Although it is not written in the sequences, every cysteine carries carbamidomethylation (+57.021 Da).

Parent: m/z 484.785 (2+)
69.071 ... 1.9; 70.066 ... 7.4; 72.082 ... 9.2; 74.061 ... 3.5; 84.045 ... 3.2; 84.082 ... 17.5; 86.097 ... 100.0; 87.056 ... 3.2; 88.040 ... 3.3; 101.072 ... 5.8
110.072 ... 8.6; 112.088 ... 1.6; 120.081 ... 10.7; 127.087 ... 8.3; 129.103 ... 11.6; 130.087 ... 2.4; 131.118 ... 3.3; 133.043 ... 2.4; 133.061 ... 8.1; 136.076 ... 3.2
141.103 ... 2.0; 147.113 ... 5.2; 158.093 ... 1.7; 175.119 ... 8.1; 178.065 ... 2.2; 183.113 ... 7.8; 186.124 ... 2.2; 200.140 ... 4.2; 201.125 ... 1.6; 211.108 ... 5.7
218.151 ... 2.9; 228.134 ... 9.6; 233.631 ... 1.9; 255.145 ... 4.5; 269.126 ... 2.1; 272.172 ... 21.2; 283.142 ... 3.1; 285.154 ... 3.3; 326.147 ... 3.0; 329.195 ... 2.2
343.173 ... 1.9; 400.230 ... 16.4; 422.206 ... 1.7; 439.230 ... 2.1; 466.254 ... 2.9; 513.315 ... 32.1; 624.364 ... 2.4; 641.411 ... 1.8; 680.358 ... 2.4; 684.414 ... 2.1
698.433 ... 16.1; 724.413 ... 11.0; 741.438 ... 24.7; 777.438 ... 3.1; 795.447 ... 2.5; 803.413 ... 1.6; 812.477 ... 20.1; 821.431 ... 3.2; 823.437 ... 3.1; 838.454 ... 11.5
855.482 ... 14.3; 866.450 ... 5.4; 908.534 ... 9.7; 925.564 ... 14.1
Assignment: INGK[Carbamyl]LQPR [toss-up, 60%]; INGK[Carbamyl]IQPR [long shot, 25%]
The sequence fits with Ile and with Leu.
Measured neutral mass: 967.555 Da
Explained peaks for the leading candidate: Imm-P at 70.066, Imm-Q-17 at 84.045, Imm-L/I at 86.097, Imm-N at 87.056, Imm-Q at 101.072, Imm-R-17 at 112.088, y(1)-17 at 158.093, y(1) at 175.119, a(2) at 200.140, b(2)-17 at 211.108, b(2) at 228.134, y(2)-17 at 255.145, y(2) at 272.172, b(3) at 285.154, int(NGK[Carbamyl]) at 343.173, y(3) at 400.230, b(4)-17 at 439.230, y(4) at 513.315, y(5) at 684.414, y(6)-17 at 724.413, y(6) at 741.438, y(7)-17 at 838.454, y(7) at 855.482

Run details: The sample was sourced from Enterobacter cloacae. The sample: strain: ATCC 23355; material: cell lysate; extract: streptavidin enrichment of click-labelled proteins. The sample was digested using trypsin. These spectra were measured on Q Exactive Plus. Fragment peaks have been charge-reduced to 1+ wherever their charge could be determined.